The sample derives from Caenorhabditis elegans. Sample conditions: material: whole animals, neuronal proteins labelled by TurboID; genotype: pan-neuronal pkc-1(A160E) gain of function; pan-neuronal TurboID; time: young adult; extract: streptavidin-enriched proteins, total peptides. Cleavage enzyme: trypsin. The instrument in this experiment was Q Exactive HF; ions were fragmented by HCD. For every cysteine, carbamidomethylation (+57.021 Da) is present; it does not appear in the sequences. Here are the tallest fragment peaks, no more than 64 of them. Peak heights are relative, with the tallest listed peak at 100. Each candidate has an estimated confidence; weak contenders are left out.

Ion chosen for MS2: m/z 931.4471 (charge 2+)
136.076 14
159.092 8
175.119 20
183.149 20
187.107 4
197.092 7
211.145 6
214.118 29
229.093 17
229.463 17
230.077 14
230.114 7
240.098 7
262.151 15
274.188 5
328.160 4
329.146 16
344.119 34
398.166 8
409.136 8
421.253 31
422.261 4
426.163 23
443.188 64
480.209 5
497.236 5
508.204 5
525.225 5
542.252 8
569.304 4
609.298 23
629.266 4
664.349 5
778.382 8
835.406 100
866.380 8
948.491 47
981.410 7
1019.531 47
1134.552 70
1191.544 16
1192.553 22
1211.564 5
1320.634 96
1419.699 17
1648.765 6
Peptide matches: {"VNNDVWDALGNQDFVR": 0.99}
Modifications: none
Formula: C81H120N24O27
Backbone bonds with an ion: 13 of 15
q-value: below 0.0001
From protein: Phosphoenolpyruvate carboxykinase [GTP] (pck-2, O02286)
Observed mass: 1860.880 Da
Fragment matches: y7 835.406 | y11 1320.634 | y10 1134.552 | b4 443.188 | y9 1019.531 | y8 948.491 | int. NND 344.119 | y3 421.253 | b2 214.118 | b4-NH3 426.163 | y1 175.119 | y12 1419.699 | int. NN 229.093 | int. NDV 329.146 | int. ND 230.077 | Imm-W 159.092 | b5 542.252 | y6 778.382 | b2-NH3 197.092 | y14 1648.765 | y2 274.188 | b5-NH3 525.225 | y5 664.349 | b3 328.160